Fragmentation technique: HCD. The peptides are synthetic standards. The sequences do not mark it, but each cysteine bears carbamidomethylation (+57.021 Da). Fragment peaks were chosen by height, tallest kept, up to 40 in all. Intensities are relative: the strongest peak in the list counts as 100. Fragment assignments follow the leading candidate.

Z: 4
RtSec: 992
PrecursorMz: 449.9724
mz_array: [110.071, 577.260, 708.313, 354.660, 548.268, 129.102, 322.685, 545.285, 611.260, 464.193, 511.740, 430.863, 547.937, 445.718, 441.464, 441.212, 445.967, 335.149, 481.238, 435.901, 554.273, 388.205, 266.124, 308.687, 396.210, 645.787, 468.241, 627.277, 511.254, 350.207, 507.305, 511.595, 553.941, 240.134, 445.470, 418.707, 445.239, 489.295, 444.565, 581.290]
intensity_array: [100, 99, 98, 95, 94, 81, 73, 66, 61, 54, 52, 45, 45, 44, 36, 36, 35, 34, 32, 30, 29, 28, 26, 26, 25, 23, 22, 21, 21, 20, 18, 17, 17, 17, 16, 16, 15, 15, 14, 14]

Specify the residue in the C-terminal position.
Arginine (R)

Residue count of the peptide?
14 amino acid residues.

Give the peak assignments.
335.149 y2 +CR; 464.193 y3 +E; 611.260 y4 +F; 708.313 y5 +P; 354.660 y5^2; 418.707 y6^2 +K; 511.740 y8^2 +GE; 577.260 y9^2 +M; 645.787 y10^2 +H; 430.863 y10^3; 511.254 y12^3 +KI; 553.941 y13^3 +Q; 266.124 b2 +HQ; 507.305 b4 +KI; 322.685 b5^2 +H; 388.205 b6^2 +M; 481.238 b8^2 +GE; 545.285 b9^2 +K; 396.210 b10^3 +P; 489.295 b4-18; 445.470 prec-18^4; 445.718 prec-17^4; 110.071 imm(H); 445.967 prec-17^4+i; 554.273 y13^3+i

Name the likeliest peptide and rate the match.
HQKIHMGEKPFECR
Confidence: near certain

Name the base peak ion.
Identity of m/z 110.071: imm(H) - the immonium ion of histidine.